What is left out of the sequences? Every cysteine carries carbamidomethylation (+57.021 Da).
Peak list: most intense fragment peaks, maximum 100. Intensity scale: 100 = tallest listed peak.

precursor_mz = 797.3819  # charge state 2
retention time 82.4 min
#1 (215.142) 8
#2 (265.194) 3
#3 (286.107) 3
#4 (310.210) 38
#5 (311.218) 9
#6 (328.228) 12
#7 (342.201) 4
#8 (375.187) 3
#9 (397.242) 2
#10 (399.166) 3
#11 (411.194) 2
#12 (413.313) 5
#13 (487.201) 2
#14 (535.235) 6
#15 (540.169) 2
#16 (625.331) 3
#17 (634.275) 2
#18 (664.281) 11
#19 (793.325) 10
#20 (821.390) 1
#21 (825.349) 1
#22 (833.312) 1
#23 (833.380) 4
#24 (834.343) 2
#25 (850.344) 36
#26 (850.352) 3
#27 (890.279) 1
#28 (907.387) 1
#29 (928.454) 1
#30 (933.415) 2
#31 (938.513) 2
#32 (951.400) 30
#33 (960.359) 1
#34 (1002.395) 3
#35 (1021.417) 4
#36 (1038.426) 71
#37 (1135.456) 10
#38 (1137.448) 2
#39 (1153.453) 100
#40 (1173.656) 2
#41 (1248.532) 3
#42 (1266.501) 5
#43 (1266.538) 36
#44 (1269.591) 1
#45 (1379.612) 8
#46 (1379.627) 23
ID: ITLLDSTGEECAER, probability 99%
Elemental formula: C64H108N18O27S; Theoretical neutral mass: 1592.7352 Da; Matched intensity: 79%; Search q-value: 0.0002; Protein: Lamin-B3 (lmnb3.L, P10999); Measured neutral mass: 1592.749 Da; Order not shown by the fragments: I1-T2, C11-R14
Assignments: 215.14 = b2; 310.21 = b3-H2O; 328.23 = b3; 535.24 = y4; 664.28 = y5; 793.33 = y6; 833.31 = y7-NH3; 850.34 = y7; 951.40 = y8; 1021.42 = y9-NH3; 1038.43 = y9; 1135.46 = y10-H2O; 1153.45 = y10; 1248.53 = y11-H2O; 1266.54 = y11; 1379.61 = y12

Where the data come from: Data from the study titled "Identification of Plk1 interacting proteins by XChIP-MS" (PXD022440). Sample origin: Xenopus laevis. Sample conditions: material: chromatin immunoprecipitate from sperm nuclei replicated in egg extract; extract: formaldehyde cross-linked chromatin immunoprecipitation, in-gel tryptic digest. Proteins were proteolysed with trypsin. MS used: TripleTOF 4600.